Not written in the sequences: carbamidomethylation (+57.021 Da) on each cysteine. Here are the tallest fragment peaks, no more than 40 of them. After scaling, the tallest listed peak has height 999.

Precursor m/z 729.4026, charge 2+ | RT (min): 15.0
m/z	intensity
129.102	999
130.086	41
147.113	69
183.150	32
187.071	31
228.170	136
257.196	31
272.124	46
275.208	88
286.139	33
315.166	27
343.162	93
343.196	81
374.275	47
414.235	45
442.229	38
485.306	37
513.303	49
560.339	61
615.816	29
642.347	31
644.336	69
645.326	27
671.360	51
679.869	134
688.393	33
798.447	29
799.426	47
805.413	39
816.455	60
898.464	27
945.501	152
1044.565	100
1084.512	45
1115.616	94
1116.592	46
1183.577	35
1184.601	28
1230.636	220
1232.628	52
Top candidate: VKDAVEQQGEVKK (confident)
PTMs: none; Elemental formula: C62H108N18O22; Share of listed intensity explained: 86%; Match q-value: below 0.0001; Protein match: Cell growth-regulating nucleolar protein (LYAR, Q9NX58); Position in protein: 174-186; Order not fixed by the main ion series: G9-E10
Fragment annotation: y1-H2O at 129.102, y1-NH3 at 130.086, y1 at 147.113, int DA at 187.071, b2 at 228.170, y2-H2O at 257.196, y2 at 275.208, int DAV at 286.139, int KDA at 315.166, b3 at 343.196, y3 at 374.275, b4 at 414.235, y4-H2O at 485.306, b5 at 513.303, y5 at 560.339, y11²⁺ at 615.816, b6 at 642.347, y6-NH3 at 671.360, y12²⁺ at 679.869, y6 at 688.393, y7-H2O at 798.447, y7-NH3 at 799.426, y7 at 816.455, b8 at 898.464, y8 at 945.501, y9 at 1044.565, b10 at 1084.512, y10 at 1115.616, b11 at 1183.577, y11 at 1230.636

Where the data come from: Species of origin: Homo sapiens. The sample: treatment: untreated. Enzymatic digestion was performed using trypsin. Spectra were recorded on Orbitrap Exploris 240 using HCD fragmentation.